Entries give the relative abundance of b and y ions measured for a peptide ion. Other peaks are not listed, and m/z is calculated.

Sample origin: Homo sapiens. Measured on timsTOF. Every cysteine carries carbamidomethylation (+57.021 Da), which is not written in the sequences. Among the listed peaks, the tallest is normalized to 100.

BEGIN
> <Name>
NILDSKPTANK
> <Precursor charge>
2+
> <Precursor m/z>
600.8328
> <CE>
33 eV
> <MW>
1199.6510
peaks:
peak 228.134 / 100 [b2]
peak 332.193 / 35 [y3]
peak 341.218 / 33 [b3]
peak 433.241 / 11 [y4]
peak 456.245 / 27 [b4]
peak 530.293 / 36 [y5]
peak 658.388 / 25 [y6]
peak 745.420 / 51 [y7]
peak 860.447 / 84 [y8]
peak 940.510 / 8 [b9]
peak 973.531 / 92 [y9]
peak 1086.615 / 45 [y10]
END

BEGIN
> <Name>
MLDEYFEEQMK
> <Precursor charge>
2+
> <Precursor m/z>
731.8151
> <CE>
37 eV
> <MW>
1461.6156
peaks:
peak 245.132 / 57 [b2]
peak 278.153 / 39 [y2]
peak 360.159 / 61 [b3]
peak 406.212 / 35 [y3]
peak 489.201 / 40 [b4]
peak 535.254 / 62 [y4]
peak 652.265 / 27 [b5]
peak 664.297 / 81 [y5]
peak 811.365 / 100 [y6]
peak 974.429 / 59 [y7]
peak 1057.418 / 46 [b8]
peak 1103.471 / 42 [y8]
peak 1218.498 / 55 [y9]
peak 1331.582 / 14 [y10]
END

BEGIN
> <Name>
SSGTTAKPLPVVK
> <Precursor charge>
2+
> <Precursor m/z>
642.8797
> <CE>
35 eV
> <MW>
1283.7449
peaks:
peak 345.250 / 43 [y3]
peak 434.188 / 84 [b5]
peak 442.302 / 47 [y4]
peak 633.320 / 73 [b7]
peak 652.439 / 55 [y6]
peak 780.534 / 55 [y7]
peak 843.457 / 39 [b9]
peak 851.571 / 100 [y8]
peak 952.619 / 20 [y9]
peak 1039.578 / 44 [b11]
peak 1138.647 / 40 [b12]
END

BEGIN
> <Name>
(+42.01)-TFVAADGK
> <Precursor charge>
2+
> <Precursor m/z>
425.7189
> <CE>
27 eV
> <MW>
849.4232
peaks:
peak 319.161 / 22 [y3]
peak 390.198 / 100 [y4]
peak 390.202 / 33 [b3]
peak 461.239 / 65 [b4]
peak 532.277 / 31 [b5]
peak 704.325 / 25 [b7]
peak 707.372 / 44 [y7]
END

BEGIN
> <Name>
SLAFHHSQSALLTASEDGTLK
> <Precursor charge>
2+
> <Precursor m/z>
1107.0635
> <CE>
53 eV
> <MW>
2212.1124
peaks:
peak 361.245 / 69 [y3]
peak 418.266 / 78 [y4]
peak 556.288 / 89 [b5]
peak 662.336 / 94 [y6]
peak 693.347 / 11 [b6]
peak 749.368 / 63 [y7]
peak 780.379 / 97 [b7]
peak 908.437 / 100 [b8]
peak 921.452 / 84 [y9]
peak 995.469 / 54 [b9]
peak 1292.675 / 58 [b12]
peak 1393.722 / 42 [b13]
END

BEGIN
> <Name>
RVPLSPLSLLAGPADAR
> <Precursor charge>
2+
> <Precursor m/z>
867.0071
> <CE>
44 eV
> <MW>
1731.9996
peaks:
peak 246.156 / 100 [y2]
peak 657.331 / 57 [y7]
peak 763.482 / 80 [b7]
peak 963.599 / 28 [b9]
peak 1180.668 / 51 [y12]
peak 1487.858 / 58 [b15]
END